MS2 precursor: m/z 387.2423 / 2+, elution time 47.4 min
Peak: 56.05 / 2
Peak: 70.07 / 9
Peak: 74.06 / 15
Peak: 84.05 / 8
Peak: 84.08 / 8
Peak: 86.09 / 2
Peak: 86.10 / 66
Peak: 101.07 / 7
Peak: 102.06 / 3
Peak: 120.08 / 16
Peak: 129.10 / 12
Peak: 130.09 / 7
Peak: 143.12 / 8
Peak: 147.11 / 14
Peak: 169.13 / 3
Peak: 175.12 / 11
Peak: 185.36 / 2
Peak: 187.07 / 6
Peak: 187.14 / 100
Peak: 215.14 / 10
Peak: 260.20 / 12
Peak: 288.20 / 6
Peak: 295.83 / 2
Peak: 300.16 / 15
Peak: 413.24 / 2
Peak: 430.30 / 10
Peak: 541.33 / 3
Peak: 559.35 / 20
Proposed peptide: TLEGLLK
Assignment confidence: high, 95%
Modifications: none
Elemental formula: C35H64N8O11
Monoisotopic mass: 772.4695 Da
Explained intensity: 82%
Backbone bonds with an ion: 4 of 6
What each peak is: 187.14 = a2, 86.10 = immonium L/I, 559.35 = y5, 300.16 = internal-LEG, 74.06 = a1, 147.11 = y1, 260.20 = y2, 129.10 = y1-H2O, 430.30 = y4, 215.14 = b2, 84.05 = immonium E-H2O, 84.08 = immonium K-NH3, 130.09 = y1-NH3, 187.07 = internal-EG, 541.33 = y5-H2O, 102.06 = immonium E

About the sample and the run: Sample species: Microbacterium sp. Experimental condition: strain: HG3. The digesting enzyme was trypsin. Instrument used: Q Exactive HF.